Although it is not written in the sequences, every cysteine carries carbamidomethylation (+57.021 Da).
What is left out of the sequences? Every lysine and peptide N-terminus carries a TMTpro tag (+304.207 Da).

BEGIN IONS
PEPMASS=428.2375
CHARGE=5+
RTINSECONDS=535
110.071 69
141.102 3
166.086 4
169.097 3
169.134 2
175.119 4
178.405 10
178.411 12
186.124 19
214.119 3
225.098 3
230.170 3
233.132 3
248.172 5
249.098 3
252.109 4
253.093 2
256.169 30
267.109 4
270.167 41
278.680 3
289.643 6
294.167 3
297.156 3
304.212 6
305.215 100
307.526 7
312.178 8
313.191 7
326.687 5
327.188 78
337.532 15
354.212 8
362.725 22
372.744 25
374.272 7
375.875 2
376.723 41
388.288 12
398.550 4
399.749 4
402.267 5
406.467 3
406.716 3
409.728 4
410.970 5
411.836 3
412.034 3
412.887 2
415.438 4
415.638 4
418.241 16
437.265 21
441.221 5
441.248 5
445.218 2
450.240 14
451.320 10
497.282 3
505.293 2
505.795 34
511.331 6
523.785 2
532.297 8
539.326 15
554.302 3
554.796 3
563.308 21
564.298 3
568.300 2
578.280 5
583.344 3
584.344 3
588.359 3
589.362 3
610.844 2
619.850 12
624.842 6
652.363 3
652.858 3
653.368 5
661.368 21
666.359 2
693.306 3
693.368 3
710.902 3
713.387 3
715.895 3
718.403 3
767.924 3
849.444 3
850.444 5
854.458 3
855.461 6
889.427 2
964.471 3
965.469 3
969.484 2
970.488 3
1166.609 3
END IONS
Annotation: 451.320 y1+ | 304.212 y2++ | 372.744 y3++ | 437.265 y4++ | 505.795 y5++ | 337.532 y5+++ | 563.308 y6++ | 375.875 y6+++ | 619.850 y7++ | 693.368 y8++ | 402.267 b1+ | 539.326 b2+ | 270.167 b2++ | 653.368 b3+ | 327.188 b3++ | 376.723 b4++ | 450.240 b5++ | 564.298 b7++ | 497.282 y5-NH3++ | 554.302 y6-H2O++ | 554.796 y6-NH3++ | 610.844 y7-H2O++ | 661.368 y8-CH4SO++ | 374.272 a1+ | 511.331 a2+ | 415.438 precursor-CH4SO^5 | 186.124 internal NV-CO | 214.119 internal NV | 225.098 internal DH-CO | 249.098 internal HE-H2O | 252.109 internal HN | 253.093 internal DH | 267.109 internal HE | 294.167 internal HR | 110.071 immonium H | 305.215 whole tag | 415.638 precursor-CH4SO^5 isotope
Shortlist: {"PHNVM(+15.99)IDHEHRK": "99%"}
Modified residues: oxidation on M5; Molecular formula: C80[13C]14H151N25[15N]4O25S; Theoretical neutral mass: 2136.1508 Da; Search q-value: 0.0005; Neutral mass: 2136.151 Da

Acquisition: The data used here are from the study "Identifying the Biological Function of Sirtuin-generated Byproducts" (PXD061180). The specimen is from Homo sapiens. Conditions of this sample: strain: HCT116; material: cell lysate; extract: soluble fraction after 48-58 °C heat gradient; multiplexed treatments: water control, O-acetyl-ADP-ribose, ADP-ribose, nicotinamide, NAD, AMP (1 mM each). Digest: trypsin. Fragmentation: HCD; instrument: Orbitrap Fusion Lumos.